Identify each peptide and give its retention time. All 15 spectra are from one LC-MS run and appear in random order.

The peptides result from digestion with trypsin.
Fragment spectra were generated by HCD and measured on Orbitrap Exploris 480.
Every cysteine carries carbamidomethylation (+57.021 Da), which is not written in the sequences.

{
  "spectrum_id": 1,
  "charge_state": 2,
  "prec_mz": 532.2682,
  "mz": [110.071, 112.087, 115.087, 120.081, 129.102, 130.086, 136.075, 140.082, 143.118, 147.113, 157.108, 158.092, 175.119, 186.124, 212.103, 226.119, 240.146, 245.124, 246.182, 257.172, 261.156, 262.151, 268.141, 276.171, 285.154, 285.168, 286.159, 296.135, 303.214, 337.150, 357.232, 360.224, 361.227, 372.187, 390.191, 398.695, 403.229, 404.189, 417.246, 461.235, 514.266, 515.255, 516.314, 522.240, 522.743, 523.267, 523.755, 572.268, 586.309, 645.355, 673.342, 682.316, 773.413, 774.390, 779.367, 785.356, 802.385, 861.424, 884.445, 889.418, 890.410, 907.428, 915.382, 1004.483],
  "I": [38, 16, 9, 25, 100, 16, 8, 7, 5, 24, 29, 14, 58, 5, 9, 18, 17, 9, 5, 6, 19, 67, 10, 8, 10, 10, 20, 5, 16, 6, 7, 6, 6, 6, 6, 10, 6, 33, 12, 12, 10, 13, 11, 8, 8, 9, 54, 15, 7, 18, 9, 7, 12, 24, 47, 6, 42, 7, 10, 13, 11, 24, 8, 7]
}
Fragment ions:
175.119  y1 +R
262.151  y2 +S
682.316  y6
779.367  y7 +P
390.191  y7^2
907.428  y8 +Q
285.168  b2 +RQ
586.309  b5 +PGF
673.342  b6 +S
802.385  b7 +E
889.418  b8 +S
157.108  y1-18
158.092  y1-17
245.124  y2-17
268.141  b2-17
785.356  b7-17
257.172  a2
774.390  a7
861.424  a8
523.267  prec-18^2
523.755  prec-17^2
226.119  int QP
112.087  imm R-17
120.081  imm F
Potential peptides:
* RQPGFSESR | secure
RT: 33.1 min

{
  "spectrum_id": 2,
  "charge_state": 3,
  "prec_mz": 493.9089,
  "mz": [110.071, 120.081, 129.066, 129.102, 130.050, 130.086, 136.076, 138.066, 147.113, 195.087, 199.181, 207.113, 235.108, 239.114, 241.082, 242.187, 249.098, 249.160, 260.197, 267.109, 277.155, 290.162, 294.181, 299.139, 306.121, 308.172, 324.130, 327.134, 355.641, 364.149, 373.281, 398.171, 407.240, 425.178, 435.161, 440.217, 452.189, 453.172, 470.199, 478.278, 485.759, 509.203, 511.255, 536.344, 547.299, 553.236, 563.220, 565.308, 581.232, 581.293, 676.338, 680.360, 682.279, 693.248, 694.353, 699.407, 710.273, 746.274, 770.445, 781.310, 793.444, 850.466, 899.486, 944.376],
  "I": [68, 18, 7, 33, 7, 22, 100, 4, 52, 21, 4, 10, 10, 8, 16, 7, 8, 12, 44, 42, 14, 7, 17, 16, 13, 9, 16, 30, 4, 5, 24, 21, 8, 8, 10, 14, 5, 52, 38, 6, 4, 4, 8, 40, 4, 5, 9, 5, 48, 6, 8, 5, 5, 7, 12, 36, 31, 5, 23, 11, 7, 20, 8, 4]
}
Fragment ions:
147.113  y1 +K
260.197  y2 +L
373.281  y3 +I
536.344  y4 +Y
699.407  y5 +Y
770.445  y6 +A
899.486  y7 +E
267.109  b2 +HE
324.130  b3 +G
453.172  b4 +E
581.232  b5 +Q
710.273  b6 +E
355.641  b6^2
781.310  b7 +A
944.376  b8 +Y
129.102  y1-18
130.086  y1-17
242.187  y2-18
249.098  b2-18
306.121  b3-18
435.161  b4-18
563.220  b5-18
693.248  b6-17
239.114  a2
425.178  a4
553.236  a5
682.279  a6
207.113  int AY-28
235.108  int AY
249.160  int YI-28
277.155  int YI
299.139  int YY-28
327.134  int YY
364.149  int EAY
398.171  int AYY
440.217  int YYI
511.255  int AYYI
110.071  imm H
136.076  imm Y
Potential peptides:
* HEGEQEAYYILK | secure
RT: 52.3 min

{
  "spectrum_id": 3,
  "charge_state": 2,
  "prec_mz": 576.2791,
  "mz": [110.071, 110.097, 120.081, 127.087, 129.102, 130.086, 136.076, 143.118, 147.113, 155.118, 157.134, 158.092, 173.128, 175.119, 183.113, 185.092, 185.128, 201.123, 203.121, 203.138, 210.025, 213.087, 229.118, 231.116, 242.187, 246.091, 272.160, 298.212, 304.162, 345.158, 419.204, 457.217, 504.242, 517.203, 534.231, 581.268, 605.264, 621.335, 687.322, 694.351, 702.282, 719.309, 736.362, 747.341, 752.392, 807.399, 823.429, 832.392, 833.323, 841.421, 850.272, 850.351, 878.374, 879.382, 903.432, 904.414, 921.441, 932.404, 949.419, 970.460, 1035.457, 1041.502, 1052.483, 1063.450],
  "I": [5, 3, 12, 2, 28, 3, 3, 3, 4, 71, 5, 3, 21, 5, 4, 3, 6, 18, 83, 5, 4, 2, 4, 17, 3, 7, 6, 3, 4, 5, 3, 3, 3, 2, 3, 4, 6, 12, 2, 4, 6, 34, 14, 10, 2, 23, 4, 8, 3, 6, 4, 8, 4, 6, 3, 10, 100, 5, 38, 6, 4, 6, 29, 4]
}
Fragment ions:
203.138  y2 +LA
621.335  y5 +RFD
736.362  y6 +D
807.399  y7 +A
921.441  y8 +N
1052.483  y9 +M
231.116  b2 +VM
345.158  b3 +N
687.322  b6 +ADR
949.419  b8 +FD
185.128  y2-18
903.432  y8-18
904.414  y8-17
1035.457  y9-17
203.121  a2
201.123  int DL-28
229.118  int DL
246.091  int MN
419.204  int DRF
457.217  int NADR
534.231  int DRFD
120.081  imm F
Potential peptides:
* VMNADRFDLA | secure
RT: 56.2 min

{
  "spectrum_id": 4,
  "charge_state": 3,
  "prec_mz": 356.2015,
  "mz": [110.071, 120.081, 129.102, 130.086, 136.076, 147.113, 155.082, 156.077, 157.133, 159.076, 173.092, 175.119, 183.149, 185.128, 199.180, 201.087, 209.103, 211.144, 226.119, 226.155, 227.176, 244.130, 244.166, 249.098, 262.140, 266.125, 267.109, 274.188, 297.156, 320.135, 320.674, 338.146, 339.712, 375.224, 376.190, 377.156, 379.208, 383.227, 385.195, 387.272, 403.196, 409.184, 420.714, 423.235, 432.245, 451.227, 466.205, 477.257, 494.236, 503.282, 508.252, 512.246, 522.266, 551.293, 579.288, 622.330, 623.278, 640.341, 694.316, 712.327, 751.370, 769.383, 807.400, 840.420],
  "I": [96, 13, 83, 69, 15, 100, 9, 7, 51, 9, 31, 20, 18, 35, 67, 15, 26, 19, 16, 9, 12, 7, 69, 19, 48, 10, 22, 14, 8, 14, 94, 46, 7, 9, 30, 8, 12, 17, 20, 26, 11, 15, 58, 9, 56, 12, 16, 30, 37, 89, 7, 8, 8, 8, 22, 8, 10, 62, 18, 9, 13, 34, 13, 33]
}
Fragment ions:
147.113  y1 +K
262.140  y2 +D
375.224  y3 +L
432.245  y4 +G
503.282  y5 +A
640.341  y6 +H
320.674  y6^2
769.383  y7 +E
385.195  y7^2
840.420  y8 +A
420.714  y8^2
477.257  y9^2 +L
227.176  b2 +IL
129.102  y1-18
130.086  y1-17
244.130  y2-18
622.330  y6-18
751.370  y7-18
376.190  y7-18^2
199.180  a2
157.133  int LA-28
173.092  int AE-28
185.128  int LA
201.087  int AE
209.103  int HA
249.098  int EH-18
266.125  int HAG
267.109  int EH
320.135  int AEH-18
338.146  int AEH
379.208  int HAGL
409.184  int AEHA
451.227  int LAEH
110.071  imm H
Potential peptides:
* ILAEHAGLDK | secure
RT: 40.7 min

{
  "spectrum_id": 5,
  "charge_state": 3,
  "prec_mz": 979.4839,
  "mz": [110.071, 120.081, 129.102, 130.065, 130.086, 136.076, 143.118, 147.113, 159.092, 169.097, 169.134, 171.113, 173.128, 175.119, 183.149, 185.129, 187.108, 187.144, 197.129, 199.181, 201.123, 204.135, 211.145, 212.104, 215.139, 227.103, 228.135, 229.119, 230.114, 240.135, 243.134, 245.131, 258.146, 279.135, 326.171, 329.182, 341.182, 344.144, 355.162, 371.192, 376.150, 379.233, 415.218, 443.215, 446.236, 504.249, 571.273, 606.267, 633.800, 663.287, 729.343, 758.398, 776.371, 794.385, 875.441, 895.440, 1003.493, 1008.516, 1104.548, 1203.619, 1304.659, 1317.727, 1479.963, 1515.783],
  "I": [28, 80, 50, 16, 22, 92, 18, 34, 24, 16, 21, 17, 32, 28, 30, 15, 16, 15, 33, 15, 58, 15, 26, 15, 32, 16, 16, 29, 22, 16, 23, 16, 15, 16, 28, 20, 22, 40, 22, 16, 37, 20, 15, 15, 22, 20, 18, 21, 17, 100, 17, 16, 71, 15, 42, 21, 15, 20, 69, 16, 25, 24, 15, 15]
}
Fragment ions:
147.113  y1 +K
446.236  y4 +GNQ
606.267  y5 +C
663.287  y6 +G
776.371  y7 +L
875.441  y8 +V
1003.493  y9 +Q
1104.548  y10 +T
1203.619  y11 +V
1304.659  y12 +T
229.119  b2 +LD
344.144  b3 +D
443.215  b4 +V
571.273  b5 +Q
729.343  b7 +SA
129.102  y1-18
130.086  y1-17
258.146  y2-17
201.123  a2
415.218  a4
143.118  int GL-28
169.097  int VS-18
171.113  int GL
185.129  int AL
187.108  int VS
187.144  int LT-28
197.129  int LT-18
212.104  int TQ-18
215.139  int LT
228.135  int VQ
230.114  int TQ
329.182  int VTQ
120.081  imm F
Potential peptides:
* LDDVQSALDDFGVSGLTVTQVLGCGNQK | secure
RT: 75.0 min

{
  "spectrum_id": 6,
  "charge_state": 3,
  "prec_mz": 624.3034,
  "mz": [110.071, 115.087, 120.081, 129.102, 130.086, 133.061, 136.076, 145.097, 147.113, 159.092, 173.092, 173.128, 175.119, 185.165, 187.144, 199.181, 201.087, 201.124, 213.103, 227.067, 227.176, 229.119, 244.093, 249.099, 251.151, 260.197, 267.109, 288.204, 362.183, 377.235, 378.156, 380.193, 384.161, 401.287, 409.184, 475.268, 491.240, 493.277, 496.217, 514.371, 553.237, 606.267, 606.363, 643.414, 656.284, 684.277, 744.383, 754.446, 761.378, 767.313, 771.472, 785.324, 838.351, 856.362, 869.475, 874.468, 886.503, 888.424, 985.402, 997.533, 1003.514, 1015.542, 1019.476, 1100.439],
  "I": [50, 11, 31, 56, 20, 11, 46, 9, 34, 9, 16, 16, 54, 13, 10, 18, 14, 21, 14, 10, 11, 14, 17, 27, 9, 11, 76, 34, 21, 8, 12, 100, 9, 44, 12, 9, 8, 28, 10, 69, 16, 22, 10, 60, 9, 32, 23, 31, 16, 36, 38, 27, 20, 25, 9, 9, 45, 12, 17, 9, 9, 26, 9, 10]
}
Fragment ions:
175.119  y1 +R
288.204  y2 +L
401.287  y3 +L
514.371  y4 +L
643.414  y5 +E
771.472  y6 +Q
886.503  y7 +D
1015.542  y8 +E
409.184  b4
496.217  b5 +S
553.237  b6 +G
684.277  b7 +M
785.324  b8 +T
856.362  b9 +A
985.402  b10 +E
1100.439  b11 +D
754.446  y6-17
377.235  y6-18^2
869.475  y7-17
997.533  y8-18
767.313  b8-18
384.161  b8-18^2
838.351  b9-18
115.087  a2
656.284  a7
145.097  int TA-28
173.092  int TA
199.181  int LL-28
201.087  int AE
227.176  int LL
244.093  int DQ
249.099  int EH-18
267.109  int EH
110.071  imm H
Potential peptides:
* AAEHSGMTAEDQELLLR | secure
RT: 53.9 min

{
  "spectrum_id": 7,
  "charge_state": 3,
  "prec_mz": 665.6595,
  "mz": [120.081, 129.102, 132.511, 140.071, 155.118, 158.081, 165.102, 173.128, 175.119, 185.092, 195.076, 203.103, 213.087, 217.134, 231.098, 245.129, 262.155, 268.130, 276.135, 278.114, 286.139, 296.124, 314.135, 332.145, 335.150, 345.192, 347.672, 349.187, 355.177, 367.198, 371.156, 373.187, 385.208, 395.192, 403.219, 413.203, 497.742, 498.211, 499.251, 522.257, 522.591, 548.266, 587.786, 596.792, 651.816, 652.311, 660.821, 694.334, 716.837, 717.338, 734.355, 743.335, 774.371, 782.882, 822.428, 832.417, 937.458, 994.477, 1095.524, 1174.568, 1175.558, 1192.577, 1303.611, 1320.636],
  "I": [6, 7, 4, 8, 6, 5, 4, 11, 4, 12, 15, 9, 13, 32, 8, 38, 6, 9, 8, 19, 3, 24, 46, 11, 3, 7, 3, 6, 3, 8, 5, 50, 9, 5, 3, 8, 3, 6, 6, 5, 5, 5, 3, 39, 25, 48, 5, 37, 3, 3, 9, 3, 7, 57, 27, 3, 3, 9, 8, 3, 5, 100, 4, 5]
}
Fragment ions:
175.119  y1 +R
335.150  y2 +C
498.211  y3 +Y
694.334  y5 +PV
347.672  y5^2
822.428  y6 +K
937.458  y7 +D
994.477  y8 +G
497.742  y8^2
1095.524  y9 +T
548.266  y9^2
1192.577  y10 +P
596.792  y10^2
1320.636  y11 +Q
660.821  y11^2
734.355  y12^2 +F
782.882  y13^2 +P
832.417  y14^2 +V
231.098  b2 +ET
332.145  b3 +T
1174.568  y10-18
1175.558  y10-17
587.786  y10-18^2
1303.611  y11-17
651.816  y11-18^2
652.311  y11-17^2
774.371  y13-17^2
213.087  b2-18
314.135  b3-18
413.203  b4-18
203.103  a2
217.134  int PF-28
245.129  int PF
276.135  int FQ
371.156  int PTGD
373.187  int PFQ
499.251  int PTGDK
120.081  imm F
Potential peptides:
* ETTVPFQPTGDKPVYCR | secure
RT: 53.2 min

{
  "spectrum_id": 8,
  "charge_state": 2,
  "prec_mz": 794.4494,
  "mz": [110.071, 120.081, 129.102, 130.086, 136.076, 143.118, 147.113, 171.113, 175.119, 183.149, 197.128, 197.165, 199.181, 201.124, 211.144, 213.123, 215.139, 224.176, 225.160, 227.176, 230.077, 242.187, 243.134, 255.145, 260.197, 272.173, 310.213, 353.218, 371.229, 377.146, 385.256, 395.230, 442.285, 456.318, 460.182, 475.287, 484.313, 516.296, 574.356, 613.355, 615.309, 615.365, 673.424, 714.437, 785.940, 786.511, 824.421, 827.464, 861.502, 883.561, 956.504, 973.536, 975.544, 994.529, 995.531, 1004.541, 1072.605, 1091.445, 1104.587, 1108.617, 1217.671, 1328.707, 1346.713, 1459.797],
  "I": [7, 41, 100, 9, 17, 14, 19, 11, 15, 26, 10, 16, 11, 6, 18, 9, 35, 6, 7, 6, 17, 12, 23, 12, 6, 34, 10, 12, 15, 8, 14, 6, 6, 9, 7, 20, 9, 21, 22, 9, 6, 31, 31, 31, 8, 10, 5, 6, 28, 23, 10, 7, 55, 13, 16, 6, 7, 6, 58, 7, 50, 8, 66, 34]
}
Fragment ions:
175.119  y1 +R
272.173  y2 +P
385.256  y3 +I
516.296  y4 +M
615.365  y5 +V
714.437  y6 +V
861.502  y7 +F
975.544  y8 +N
1104.587  y9 +E
1217.671  y10 +L
1346.713  y11 +E
1459.797  y12 +L
242.187  b2 +KL
371.229  b3 +E
484.313  b4 +L
613.355  b5 +E
973.536  b8 +NFV
1072.605  b9 +V
255.145  y2-17
1328.707  y11-18
224.176  b2-18
225.160  b2-17
353.218  b3-18
956.504  b8-17
456.318  a4
785.940  prec-17^2
183.149  int IP-28
211.144  int IP
215.139  int LE-28
243.134  int LE
120.081  imm F
Potential peptides:
* KLELENFVVMIPR | secure
RT: 71.0 min

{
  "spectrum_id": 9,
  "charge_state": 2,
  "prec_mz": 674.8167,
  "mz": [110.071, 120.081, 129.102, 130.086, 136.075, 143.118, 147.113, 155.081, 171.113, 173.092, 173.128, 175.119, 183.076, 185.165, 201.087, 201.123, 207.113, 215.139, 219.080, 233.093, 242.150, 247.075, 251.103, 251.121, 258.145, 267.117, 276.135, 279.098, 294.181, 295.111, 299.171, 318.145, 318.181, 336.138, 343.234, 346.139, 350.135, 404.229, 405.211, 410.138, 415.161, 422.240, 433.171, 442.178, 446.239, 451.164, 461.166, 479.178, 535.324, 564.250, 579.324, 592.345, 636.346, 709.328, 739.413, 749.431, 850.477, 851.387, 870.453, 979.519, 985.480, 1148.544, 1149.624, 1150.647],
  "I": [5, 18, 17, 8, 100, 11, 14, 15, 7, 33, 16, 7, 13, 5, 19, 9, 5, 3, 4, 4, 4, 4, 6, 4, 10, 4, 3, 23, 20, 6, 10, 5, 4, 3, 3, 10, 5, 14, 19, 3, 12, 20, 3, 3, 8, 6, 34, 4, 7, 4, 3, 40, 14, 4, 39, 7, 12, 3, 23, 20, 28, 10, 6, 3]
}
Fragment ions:
147.113  y1 +K
294.181  y2 +F
422.240  y3 +Q
535.324  y4 +I
592.345  y5 +G
739.413  y6 +F
870.453  y7 +M
985.480  y8 +D
1148.544  y9 +Y
201.087  b2 +EA
479.178  b4 +YD
129.102  y1-18
130.086  y1-17
404.229  y3-18
405.211  y3-17
183.076  b2-18
346.139  b3-18
461.166  b4-18
173.092  a2
143.118  int GI-28
171.113  int GI
219.080  int DM-28
242.150  int IQ
247.075  int DM
251.103  int YD-28
276.135  int QF
279.098  int YD
299.171  int GIQ
318.181  int FGI
336.138  int MFG
350.135  int AYD
410.138  int YDM
446.239  int FGIQ
451.164  int DMFG
120.081  imm F
136.075  imm Y
Potential peptides:
* EAYDMFGIQFK | secure
RT: 68.9 min

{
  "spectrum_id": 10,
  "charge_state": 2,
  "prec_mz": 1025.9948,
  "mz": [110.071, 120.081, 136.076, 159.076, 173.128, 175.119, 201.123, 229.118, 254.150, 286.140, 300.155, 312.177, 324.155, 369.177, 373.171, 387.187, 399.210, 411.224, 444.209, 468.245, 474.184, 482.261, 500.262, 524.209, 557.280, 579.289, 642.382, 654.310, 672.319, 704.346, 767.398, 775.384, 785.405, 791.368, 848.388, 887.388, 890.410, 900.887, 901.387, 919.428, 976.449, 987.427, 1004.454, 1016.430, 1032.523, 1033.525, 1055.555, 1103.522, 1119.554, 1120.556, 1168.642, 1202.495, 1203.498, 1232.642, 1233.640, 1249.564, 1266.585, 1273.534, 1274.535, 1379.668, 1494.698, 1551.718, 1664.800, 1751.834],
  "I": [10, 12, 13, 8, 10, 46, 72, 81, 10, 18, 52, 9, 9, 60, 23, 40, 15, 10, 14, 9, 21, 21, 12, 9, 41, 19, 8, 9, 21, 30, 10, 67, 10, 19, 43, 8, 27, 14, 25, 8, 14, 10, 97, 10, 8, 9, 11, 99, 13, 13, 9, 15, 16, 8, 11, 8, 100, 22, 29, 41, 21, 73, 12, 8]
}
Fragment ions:
175.119  y1 +R
312.177  y2 +H
399.210  y3 +S
557.280  y5 +GT
704.346  y6 +F
775.384  y7 +A
890.410  y8 +D
1004.454  y9 +N
1103.522  y10 +V
1266.585  y11 +Y
1379.668  y12 +L
1664.800  y15 +LGD
1751.834  y16 +S
229.118  b2 +DL
300.155  b3 +A
387.187  b4 +S
672.319  b7 +LGD
785.405  b8 +L
1494.698  b14
1551.718  b15 +G
987.427  y9-17
1249.564  y11-17
369.177  b4-18
482.261  b5-18
654.310  b7-18
767.398  b8-18
201.123  a2
159.076  int AS
286.140  int LGD
373.171  int SLGD
110.071  imm H
120.081  imm F
136.076  imm Y
Potential peptides:
* DLASLGDLYVNDAFGTSHR | secure
RT: 69.6 min

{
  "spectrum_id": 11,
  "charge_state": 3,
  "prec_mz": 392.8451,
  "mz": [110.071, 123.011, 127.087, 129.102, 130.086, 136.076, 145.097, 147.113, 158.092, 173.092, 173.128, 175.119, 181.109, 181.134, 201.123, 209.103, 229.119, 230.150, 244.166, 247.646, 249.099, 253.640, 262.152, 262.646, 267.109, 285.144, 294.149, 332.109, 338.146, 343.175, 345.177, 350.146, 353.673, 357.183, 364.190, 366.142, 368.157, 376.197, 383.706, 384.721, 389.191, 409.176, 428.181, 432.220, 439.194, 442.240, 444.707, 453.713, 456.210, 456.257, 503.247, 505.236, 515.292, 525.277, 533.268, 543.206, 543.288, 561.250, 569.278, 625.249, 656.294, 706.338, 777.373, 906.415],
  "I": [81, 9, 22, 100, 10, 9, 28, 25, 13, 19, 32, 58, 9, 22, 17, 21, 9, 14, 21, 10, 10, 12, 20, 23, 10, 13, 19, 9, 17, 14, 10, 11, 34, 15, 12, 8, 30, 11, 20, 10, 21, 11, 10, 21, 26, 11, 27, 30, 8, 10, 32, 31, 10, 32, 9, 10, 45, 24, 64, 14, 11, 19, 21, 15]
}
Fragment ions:
147.113  y1 +K
294.149  y2 +M[+15.9949]
409.176  y3 +D
625.249  y5 +SE
368.157  b3 +TEH
439.194  b4 +A
129.102  y1-18
130.086  y1-17
230.150  y2-64
345.177  y3-64
561.250  y5-64
350.146  b3-18
110.071  imm H
Potential peptides:
* TEHAISEDM[+15.9949]K | secure
RT: 29.4 min

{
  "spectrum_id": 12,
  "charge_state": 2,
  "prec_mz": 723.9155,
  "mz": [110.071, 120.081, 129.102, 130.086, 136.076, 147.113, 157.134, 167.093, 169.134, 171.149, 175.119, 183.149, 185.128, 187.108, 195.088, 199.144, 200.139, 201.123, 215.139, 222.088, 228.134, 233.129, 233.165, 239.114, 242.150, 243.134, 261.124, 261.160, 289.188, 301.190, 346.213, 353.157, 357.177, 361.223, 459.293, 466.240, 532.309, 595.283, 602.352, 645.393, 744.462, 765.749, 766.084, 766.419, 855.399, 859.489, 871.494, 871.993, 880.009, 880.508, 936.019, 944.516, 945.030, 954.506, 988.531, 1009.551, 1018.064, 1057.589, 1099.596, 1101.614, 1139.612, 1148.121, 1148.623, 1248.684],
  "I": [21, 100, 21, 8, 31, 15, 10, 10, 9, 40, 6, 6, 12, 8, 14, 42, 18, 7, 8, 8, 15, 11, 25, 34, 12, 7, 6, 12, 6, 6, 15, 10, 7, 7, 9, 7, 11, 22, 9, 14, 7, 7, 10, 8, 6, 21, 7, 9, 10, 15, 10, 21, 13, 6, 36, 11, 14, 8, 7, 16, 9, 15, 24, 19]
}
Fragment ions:
147.113  y1 +K
532.309  y5
645.393  y6 +L
744.462  y7 +V
859.489  y8 +D
988.531  y9 +E
1101.614  y10 +L
1248.684  y11 +F
199.144  b2 +VV
346.213  b3 +F
459.293  b4 +L
129.102  y1-18
130.086  y1-17
171.149  a2
120.081  imm F
Potential peptides:
* VVFLEDVLNTAVK | secure
RT: 72.1 min

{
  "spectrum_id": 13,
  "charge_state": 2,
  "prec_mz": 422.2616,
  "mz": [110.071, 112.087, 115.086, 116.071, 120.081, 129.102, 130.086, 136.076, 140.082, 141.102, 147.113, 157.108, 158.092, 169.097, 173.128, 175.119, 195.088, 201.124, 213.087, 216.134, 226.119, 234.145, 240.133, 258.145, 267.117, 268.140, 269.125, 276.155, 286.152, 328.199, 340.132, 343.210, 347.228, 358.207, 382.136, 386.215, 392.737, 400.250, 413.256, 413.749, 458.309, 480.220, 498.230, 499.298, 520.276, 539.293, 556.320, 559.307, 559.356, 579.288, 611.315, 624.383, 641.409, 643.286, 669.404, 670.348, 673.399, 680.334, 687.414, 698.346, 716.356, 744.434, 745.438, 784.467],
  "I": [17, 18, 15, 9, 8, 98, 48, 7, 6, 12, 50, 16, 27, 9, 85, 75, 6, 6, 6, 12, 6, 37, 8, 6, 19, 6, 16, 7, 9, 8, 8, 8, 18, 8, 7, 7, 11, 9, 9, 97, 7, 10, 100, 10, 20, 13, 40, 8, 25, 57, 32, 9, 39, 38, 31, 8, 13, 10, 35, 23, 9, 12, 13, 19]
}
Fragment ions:
175.119  y1 +R
458.309  y4 +LGL
559.356  y5 +T
687.414  y6 +Q
386.215  b3 +RQT
499.298  b4 +L
556.320  b5 +G
669.404  b6 +L
157.108  y1-18
158.092  y1-17
328.199  y3-17
268.140  b2-17
539.293  b5-17
641.409  a6
413.256  prec-18^2
413.749  prec-17^2
112.087  imm R-17
Potential peptides:
* RQTLGLR | secure
RT: 37.6 min

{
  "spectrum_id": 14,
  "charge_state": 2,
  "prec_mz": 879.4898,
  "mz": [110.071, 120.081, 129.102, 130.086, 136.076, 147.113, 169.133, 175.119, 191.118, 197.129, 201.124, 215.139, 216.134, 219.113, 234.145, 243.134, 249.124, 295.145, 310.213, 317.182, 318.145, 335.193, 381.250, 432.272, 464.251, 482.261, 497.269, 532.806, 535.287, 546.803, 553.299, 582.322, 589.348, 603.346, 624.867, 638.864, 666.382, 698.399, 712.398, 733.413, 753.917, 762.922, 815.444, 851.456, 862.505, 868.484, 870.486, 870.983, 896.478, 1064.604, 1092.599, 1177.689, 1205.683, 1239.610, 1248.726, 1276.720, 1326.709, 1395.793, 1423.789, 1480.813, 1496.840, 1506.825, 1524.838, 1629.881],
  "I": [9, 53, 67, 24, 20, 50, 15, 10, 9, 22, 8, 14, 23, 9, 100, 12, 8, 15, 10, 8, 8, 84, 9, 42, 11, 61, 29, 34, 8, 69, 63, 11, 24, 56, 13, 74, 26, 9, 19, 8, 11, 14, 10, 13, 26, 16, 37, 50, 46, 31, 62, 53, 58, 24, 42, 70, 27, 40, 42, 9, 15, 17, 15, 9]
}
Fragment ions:
147.113  y1 +K
234.145  y2 +S
335.193  y3 +T
482.261  y4 +F
553.299  y5 +A
666.382  y6 +I
862.505  y8 +PV
1326.709  y12
1629.881  y14 +FR
815.444  y14^2
432.272  b3 +KFR
733.413  b6 +PFG
896.478  b7 +Y
497.269  b8^2 +P
1092.599  b9 +V
546.803  b9^2
1205.683  b10 +I
603.346  b10^2
1276.720  b11 +A
638.864  b11^2
1423.789  b12 +F
712.398  b12^2
1524.838  b13 +T
762.922  b13^2
129.102  y1-18
130.086  y1-17
216.134  y2-18
317.182  y3-18
464.251  y4-18
535.287  y5-18
1506.825  b13-18
753.917  b13-18^2
868.484  a7
1064.604  a9
1177.689  a10
1248.726  a11
1395.793  a12
1496.840  a13
870.486  prec-18^2
870.983  prec-17^2
169.133  int PV-28
191.118  int AF-28
197.129  int PV
219.113  int AF
249.124  int FT
310.213  int PVI
318.145  int GYP
381.250  int PVIA
120.081  imm F
136.076  imm Y
Potential peptides:
* KFRPFGYPVIAFTSK | secure
RT: 61.7 min

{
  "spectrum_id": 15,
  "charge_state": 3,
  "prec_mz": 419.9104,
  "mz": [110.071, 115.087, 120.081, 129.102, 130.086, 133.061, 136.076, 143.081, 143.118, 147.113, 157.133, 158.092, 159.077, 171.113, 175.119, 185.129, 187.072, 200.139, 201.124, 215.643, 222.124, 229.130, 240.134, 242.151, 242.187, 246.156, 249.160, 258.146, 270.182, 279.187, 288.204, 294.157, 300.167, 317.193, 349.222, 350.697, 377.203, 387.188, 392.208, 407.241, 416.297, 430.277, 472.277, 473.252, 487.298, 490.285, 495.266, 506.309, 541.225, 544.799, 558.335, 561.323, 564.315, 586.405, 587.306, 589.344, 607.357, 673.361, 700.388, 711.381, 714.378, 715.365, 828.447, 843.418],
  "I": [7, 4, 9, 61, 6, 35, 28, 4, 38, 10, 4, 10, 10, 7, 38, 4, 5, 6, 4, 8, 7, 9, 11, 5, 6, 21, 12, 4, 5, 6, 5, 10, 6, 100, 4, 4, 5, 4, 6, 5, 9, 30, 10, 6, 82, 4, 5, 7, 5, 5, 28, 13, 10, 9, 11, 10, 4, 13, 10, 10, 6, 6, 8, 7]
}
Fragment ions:
175.119  y1 +R
246.156  y2 +A
317.193  y3 +A
430.277  y4 +L
215.643  y4^2
487.298  y5 +G
558.335  y6 +A
673.361  y7 +D
242.187  b2 +LK
472.277  b4 +ET
700.388  b6 +LD
350.697  b6^2
828.447  b8 +AG
158.092  y1-17
229.130  y2-17
300.167  y3-17
115.087  int AA-28
143.081  int AA
143.118  int GL-28
157.133  int LA-28
159.077  int DA-28
171.113  int GL
185.129  int LA
187.072  int DA
240.134  int KE-18
242.151  int AGL
258.146  int KE
Potential peptides:
* LKETLDAGLAAR | probable
RT: 48.1 min